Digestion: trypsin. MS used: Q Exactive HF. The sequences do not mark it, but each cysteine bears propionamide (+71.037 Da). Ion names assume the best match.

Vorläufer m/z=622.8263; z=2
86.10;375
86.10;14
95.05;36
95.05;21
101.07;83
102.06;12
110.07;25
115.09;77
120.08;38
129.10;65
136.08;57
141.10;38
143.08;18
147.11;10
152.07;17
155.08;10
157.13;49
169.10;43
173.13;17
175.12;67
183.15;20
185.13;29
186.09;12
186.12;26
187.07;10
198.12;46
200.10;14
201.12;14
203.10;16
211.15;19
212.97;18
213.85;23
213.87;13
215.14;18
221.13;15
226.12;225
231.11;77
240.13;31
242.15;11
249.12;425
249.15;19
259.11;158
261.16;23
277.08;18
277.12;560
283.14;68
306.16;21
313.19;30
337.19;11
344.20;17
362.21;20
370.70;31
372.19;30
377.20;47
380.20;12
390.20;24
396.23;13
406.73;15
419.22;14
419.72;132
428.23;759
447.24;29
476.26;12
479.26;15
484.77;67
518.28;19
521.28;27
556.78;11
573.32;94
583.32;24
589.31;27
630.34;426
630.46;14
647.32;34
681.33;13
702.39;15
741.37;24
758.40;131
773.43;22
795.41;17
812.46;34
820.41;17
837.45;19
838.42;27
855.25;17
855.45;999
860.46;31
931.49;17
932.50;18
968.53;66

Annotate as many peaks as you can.
86.10: immonium L/I
101.07: immonium Q
102.06: a1
120.08: immonium F
155.08: internal GP
175.12: y1
183.15: internal LP-CO
198.12: internal PQ-CO
211.15: internal LP
226.12: internal PQ
249.12: a2
259.11: b2-H2O
277.12: b2
283.14: internal PQG
306.16: y2
362.21: a3
372.19: b3-H2O
377.20: y3
390.20: b3
396.23: internal LPQG
419.72: y8-NH3^2+
428.23: y8^2+
476.26: y4
479.26: internal PQGPV
484.77: y9^2+
573.32: y5
630.34: y6
741.37: y7-NH3
758.40: y7
838.42: y8-NH3
855.45: y8
968.53: y9

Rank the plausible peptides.
EFLPQGPVAMR
ID confidence: secure, 99%
Lower-ranked matches: none
Probably mixed in: ALQASALAAWGGK [z=2] - y1 147.11, b2 185.13, y3 261.16, b3 313.19, y4 447.24, y6 589.31, y7 702.39, y8 773.43, y9 860.46, y10 931.49